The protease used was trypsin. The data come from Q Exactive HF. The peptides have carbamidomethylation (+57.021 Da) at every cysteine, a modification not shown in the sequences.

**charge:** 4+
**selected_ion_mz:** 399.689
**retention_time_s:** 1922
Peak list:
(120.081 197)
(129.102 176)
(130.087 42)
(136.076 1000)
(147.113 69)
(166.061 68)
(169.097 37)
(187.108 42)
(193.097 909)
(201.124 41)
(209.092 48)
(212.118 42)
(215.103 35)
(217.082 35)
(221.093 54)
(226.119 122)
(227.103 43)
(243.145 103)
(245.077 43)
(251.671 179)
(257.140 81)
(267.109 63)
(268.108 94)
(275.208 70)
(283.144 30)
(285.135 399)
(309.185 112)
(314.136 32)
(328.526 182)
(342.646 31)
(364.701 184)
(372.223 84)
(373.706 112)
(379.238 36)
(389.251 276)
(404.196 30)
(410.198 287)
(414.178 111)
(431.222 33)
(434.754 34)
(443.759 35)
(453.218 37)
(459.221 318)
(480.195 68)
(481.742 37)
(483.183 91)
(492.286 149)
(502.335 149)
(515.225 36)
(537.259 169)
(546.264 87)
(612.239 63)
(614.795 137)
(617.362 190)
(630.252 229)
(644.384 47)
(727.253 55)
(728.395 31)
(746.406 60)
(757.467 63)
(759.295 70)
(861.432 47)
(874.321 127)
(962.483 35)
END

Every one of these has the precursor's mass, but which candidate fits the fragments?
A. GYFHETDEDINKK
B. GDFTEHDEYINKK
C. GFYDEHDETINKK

Option A. The b and y ion matches total 18 for A, 5 for B and 9 for C.

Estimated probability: 0.99
Peak identities:
- immonium Y, 136.076
- a2, 193.097
- int(FH), 285.135
- y11+++, 459.221
- y10+++, 410.198
- y3, 389.251
- immonium F, 120.081
- y5, 617.362
- y6-H2O++, 364.701
- y4++, 251.671
- y1-H2O, 129.102
- y9-H2O++, 537.259
- y4, 502.335
- y10++, 614.795
- y5++, 309.185
- y6++, 373.706
- int(FHE), 414.178
- int(NK), 243.145
- int(HETD), 483.183
- y9++, 546.264
- y3-NH3, 372.223
- int(FH-CO), 257.140
- y2, 275.208
- y1, 147.113
- int(HE), 267.109
- y6, 746.406
- b2, 221.093
- y7, 861.432
- int(DE), 245.077
- y1-NH3, 130.087
- y8++, 481.742
- int(FHET), 515.225
- y8, 962.483
- int(TD), 217.082
- y7++, 431.222
- y6-H2O, 728.395